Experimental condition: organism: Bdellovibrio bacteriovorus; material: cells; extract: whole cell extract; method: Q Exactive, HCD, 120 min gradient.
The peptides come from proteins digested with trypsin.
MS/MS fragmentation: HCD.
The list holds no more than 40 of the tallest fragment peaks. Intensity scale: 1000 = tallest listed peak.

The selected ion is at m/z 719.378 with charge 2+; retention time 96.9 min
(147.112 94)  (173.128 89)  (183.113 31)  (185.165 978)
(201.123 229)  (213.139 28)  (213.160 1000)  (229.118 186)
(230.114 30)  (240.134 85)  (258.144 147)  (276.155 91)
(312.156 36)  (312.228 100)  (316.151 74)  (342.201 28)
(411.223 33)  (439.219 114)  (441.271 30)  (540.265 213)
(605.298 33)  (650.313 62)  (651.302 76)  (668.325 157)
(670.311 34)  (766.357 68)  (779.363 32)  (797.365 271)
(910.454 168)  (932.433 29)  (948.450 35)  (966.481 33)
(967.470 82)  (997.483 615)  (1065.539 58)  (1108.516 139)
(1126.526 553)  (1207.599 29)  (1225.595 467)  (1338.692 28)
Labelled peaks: y1 147.112, y2 276.155, y3 439.219, y4 540.265, y5 668.325, y6 797.365, y7 910.454, y8 997.483, y9 1126.526, y10 1225.595, b2 213.160, b3 312.228, b4 441.271, y2-H2O 258.144, y5-H2O 650.313, y5-NH3 651.302, y6-H2O 779.363, y9-H2O 1108.516, a2 185.165, internal SL-CO 173.128, internal SL-H2O 183.113, internal SL 201.123, internal VE 229.118, internal QT 230.114, internal VES 316.151, internal LVE 342.201
Proposed sequence: VLVESLEQTYEK
How sure: confident, 99%
Modified residues: none; Theoretical neutral mass: 1436.7399 Da; Bonds covered: 10 of 11; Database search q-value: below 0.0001; Precursor neutral mass: 1436.741 Da